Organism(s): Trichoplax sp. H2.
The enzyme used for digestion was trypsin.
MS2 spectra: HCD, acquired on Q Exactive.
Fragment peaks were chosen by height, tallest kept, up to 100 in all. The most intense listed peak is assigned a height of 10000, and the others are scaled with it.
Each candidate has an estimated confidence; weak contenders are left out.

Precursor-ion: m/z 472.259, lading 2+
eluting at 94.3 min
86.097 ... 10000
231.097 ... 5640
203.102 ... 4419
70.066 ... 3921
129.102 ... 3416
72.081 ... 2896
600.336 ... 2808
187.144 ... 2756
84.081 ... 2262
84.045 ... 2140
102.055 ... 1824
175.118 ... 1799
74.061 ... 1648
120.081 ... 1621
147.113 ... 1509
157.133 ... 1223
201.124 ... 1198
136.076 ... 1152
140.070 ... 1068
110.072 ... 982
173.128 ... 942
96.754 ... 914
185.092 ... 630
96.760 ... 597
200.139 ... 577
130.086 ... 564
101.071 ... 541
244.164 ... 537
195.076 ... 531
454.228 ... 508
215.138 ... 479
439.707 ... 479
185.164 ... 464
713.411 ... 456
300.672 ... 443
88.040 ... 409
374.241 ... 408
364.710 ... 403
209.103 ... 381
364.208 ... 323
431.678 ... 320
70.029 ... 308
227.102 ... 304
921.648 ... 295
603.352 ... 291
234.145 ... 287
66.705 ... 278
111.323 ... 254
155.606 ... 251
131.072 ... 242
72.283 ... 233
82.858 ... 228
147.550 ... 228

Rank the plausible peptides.
TELPENLK, probability 95%

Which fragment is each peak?
- 86.097: imm L/I
- 231.097: b(2)
- 203.102: a(2)
- 70.066: imm P
- 129.102: y(1)-H2O
- 600.336: y(5)
- 84.081: imm K-NH3
- 84.045: imm E-H2O
- 102.055: imm E
- 74.061: a(1)
- 147.113: y(1)
- 130.086: y(1)-NH3
- 454.228: internal-LPEN
- 713.411: y(6)
- 300.672: y(5)^2+
- 374.241: y(3)
- 227.102: internal-PE

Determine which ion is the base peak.
The ion imm L/I gives the peak at m/z 86.097; it corresponds to the immonium ion of leucine or isoleucine.

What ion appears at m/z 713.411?
m/z 713.411, ion y(6), the last 6 residues (LPENLK), charge 1+.